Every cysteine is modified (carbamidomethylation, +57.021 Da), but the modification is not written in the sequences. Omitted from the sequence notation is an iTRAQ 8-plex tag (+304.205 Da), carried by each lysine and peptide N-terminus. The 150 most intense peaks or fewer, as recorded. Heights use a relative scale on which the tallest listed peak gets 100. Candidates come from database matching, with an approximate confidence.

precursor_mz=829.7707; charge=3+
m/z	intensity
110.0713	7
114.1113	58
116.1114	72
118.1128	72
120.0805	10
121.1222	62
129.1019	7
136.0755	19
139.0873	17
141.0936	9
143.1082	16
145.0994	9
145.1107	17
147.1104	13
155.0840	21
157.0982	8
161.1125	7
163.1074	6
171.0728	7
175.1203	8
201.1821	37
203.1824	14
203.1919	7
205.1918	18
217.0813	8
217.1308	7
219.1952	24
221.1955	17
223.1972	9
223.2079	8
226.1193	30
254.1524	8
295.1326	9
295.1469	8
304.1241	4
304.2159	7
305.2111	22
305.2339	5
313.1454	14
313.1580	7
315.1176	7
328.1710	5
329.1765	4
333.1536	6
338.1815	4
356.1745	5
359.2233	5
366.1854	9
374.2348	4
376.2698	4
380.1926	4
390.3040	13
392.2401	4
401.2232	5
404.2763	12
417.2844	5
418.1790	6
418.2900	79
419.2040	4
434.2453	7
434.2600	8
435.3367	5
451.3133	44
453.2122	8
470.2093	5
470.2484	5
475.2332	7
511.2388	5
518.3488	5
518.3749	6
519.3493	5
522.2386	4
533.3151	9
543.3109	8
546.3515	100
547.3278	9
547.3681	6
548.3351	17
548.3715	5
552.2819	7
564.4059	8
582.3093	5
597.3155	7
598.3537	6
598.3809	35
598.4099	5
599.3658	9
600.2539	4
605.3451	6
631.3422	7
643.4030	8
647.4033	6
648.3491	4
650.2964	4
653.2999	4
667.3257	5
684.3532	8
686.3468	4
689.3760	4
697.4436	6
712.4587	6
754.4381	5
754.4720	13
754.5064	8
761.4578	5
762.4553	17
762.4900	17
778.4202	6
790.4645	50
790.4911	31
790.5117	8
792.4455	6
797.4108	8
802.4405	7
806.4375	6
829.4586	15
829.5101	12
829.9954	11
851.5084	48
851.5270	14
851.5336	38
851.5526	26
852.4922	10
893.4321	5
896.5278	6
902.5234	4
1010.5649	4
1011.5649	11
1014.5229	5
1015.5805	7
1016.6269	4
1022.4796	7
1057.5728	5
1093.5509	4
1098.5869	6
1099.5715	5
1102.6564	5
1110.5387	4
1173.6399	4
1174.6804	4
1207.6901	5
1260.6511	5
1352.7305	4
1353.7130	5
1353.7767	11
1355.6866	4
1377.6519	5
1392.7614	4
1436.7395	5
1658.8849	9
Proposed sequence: IQPFPQSASESCPGVFK - very strong
PTMs: only the fixed ones
Molecular formula: C98[13C]14H175N27[15N]2O32S
Error: -7.5 ppm
Bond coverage: 13 of 16
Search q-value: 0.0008
Species: Felis catus
Neutral mass: 2486.290 Da
Order taken from the database: P5-Q6, S7-A8, S9-E10
Assigned peaks: 451.3133: y1, 598.3809: y2, 697.4436: y3, 754.4720: y4, 851.5270: y5, 1011.5649: y6, 1098.5869: y7, 418.2900: b1, 546.3515: b2, 643.4030: b3, 790.4645: b4, 1015.5805: b6, 1173.6399: b8, 684.3532: y10-H2O++, 390.3040: a1, 518.3488: a2, 600.2539: int(PQSASE), 305.2111: tag ion, 114.1113: reporter ion, 116.1114: reporter ion, 118.1128: reporter ion, 121.1222: reporter ion

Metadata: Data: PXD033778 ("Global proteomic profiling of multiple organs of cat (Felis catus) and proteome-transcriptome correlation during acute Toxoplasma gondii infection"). The sample was sourced from Felis catus. Tissue lysed in urea/thiourea, trypsin digestion, 8-plex iTRAQ labelling, SCX into 20 fractions, nanoLC on C18, TripleTOF 5600 data-dependent acquisition. Protease used: trypsin. Spectra were acquired on TripleTOF 5600.